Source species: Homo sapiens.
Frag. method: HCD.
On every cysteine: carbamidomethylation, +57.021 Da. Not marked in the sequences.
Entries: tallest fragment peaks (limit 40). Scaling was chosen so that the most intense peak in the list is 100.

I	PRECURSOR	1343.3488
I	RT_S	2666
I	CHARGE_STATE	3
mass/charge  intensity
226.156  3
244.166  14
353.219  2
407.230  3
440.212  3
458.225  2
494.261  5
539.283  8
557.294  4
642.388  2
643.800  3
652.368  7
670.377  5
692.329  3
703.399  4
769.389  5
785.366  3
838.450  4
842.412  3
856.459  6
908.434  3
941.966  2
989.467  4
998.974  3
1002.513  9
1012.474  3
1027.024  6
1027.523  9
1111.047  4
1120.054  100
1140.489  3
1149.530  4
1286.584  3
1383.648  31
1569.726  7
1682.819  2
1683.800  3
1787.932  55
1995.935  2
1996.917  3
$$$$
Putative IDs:
  [Acetyl]-IWMHRRCKHRTGKADGLTVLWPHHQDFQSYPK (probable)
Formula: C181H271N57O45S2
Monoisotopic mass: 4027.0111 Da
Share of listed intensity explained: 61%
Bond coverage: 13 of 31
Source protein: Interleukin-1 receptor type 2 (IL1R2, P27930)
Position in protein: 367-398
Taxon: Homo sapiens
Precursor neutral mass: 4027.025 Da
Order not fixed by the main ion series: I1-K13, A14-D15, G16-L17, T18-V19, Q25-D26, F27-Q28, P31-K32
Marked peaks: 244.166 y2+ | 407.230 y3+ | 494.261 y4+ | 769.389 y6+ | 1012.474 y8+ | 1149.530 y9+ | 1286.584 y10+ | 643.800 y10++ | 1383.648 y11+ | 692.329 y11++ | 1569.726 y12+ | 785.366 y12++ | 1682.819 y13+ | 941.966 y15++ | 1027.024 y17++ | 1120.054 y19++ | 226.156 y2-H2O+ | 1111.047 y19-H2O++ | 1027.523 y17++ isotope